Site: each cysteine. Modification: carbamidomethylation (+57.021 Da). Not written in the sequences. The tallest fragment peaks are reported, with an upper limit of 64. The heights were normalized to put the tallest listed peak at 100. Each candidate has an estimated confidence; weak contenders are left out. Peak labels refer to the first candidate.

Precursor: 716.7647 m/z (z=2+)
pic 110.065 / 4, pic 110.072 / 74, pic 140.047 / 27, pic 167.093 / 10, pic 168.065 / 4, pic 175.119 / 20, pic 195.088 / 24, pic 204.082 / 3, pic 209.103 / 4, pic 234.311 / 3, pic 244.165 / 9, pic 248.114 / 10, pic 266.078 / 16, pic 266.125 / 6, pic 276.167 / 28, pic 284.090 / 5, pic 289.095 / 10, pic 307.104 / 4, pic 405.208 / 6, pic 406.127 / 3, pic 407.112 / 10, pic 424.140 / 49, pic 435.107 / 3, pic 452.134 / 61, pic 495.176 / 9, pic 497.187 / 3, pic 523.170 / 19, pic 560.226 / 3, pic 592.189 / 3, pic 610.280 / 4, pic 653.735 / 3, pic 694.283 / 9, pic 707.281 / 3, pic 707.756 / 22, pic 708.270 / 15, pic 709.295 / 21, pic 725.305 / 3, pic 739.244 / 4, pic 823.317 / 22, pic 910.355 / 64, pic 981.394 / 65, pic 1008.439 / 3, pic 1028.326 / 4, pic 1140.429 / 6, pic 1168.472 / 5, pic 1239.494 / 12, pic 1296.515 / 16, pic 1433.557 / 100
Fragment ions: immonium H (110.07), internal GH-CO (167.09), y1 (175.12), internal GH (195.09), internal HA (209.10), internal GHA (266.13), y2 (276.17), y3 (405.21), a4 (424.14), b4-NH3 (435.11), b4 (452.13), a5 (495.18), b5 (523.17), b6-H2O (592.19), y5 (694.28), parent-H2O++ (707.76), b7 (739.24), y6 (823.32), y7 (910.36), y8 (981.39), b9 (1028.33)
Proposed peptide: CN[Ammonia-loss]GHASECEETR - 0.65; none of these - 0.35
Neutral mass: 1431.515 Da

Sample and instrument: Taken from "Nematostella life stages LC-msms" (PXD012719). Sample organism: Nematostella vectensis. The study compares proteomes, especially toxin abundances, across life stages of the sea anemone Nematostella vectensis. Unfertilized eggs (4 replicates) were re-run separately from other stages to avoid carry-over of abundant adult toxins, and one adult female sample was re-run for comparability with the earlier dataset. For digestion, trypsin was used. The peptides were measured on Q Exactive. Where isotope peaks gave a fragment's charge, it was converted to its singly charged m/z.